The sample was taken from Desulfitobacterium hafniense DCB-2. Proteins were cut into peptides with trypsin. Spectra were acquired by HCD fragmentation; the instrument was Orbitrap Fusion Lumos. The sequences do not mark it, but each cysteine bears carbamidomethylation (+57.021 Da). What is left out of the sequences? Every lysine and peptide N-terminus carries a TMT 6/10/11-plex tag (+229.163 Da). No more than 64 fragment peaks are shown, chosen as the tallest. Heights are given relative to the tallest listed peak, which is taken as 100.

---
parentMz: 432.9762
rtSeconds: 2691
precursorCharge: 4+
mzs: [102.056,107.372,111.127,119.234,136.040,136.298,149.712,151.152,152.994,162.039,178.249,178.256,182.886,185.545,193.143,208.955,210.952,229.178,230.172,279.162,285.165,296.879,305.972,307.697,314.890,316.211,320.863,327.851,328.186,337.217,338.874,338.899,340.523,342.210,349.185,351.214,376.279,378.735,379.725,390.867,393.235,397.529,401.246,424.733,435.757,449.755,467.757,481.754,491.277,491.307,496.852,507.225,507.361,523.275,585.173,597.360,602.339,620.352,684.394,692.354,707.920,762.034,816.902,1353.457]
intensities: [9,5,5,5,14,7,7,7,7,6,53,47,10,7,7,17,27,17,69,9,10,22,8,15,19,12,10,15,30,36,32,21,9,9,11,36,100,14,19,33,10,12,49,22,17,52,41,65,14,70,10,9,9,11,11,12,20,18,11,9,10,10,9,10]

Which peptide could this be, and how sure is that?
1) RVESM(+15.99)NM(+15.99)EDK | 0.99

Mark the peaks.
376.279  y1+
491.307  y2+
230.172  cleaved tag
481.754  b6++
351.214  b4++
424.733  b5++
602.339  y3-H2O+
620.352  y3+
307.697  b3++
597.360  b3-NH3+
684.394  b4-NH3+
342.210  b4-H2O++
102.056  Imm-E

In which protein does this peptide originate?
Transcription termination/antitermination protein NusG (nusG, B8G1U9), residues 25 to 34.